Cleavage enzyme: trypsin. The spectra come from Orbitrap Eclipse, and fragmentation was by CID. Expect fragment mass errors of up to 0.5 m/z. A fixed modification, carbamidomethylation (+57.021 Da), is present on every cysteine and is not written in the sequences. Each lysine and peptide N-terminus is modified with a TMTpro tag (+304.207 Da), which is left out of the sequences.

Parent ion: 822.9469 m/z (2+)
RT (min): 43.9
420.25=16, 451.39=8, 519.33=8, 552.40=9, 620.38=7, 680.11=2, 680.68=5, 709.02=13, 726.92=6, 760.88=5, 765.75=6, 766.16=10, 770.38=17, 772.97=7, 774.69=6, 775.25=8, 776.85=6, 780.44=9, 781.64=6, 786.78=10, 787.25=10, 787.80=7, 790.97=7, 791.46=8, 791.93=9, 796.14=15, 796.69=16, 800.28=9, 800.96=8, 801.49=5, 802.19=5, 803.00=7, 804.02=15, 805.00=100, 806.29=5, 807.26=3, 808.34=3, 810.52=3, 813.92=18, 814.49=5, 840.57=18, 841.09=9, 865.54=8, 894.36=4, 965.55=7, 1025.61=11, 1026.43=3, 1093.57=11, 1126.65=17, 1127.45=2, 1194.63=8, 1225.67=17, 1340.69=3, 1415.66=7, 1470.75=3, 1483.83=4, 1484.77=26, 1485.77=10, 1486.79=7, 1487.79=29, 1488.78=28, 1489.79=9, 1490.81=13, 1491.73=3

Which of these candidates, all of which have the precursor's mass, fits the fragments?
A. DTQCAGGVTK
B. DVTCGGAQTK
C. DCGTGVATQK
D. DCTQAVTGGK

Option B: DVTCGGAQTK. Count of matched b and y ions: 7 for A, 16 for B, 7 for C and 5 for D.

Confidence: 0.99
Peak assignments: 420.25 is b1+; 451.39 is y1+; 519.33 is b2+; 552.40 is y2+; 620.38 is b3+; 780.44 is b4+; 791.46 is y5-NH3+; 813.92 is precursor-H2O++; 865.54 is y6+; 894.36 is b6+; 965.55 is b7+; 1025.61 is y7+; 1026.43 is y7+ isotope; 1093.57 is b8+; 1126.65 is y8+; 1127.45 is y8+ isotope; 1194.63 is b9+; 1225.67 is y9+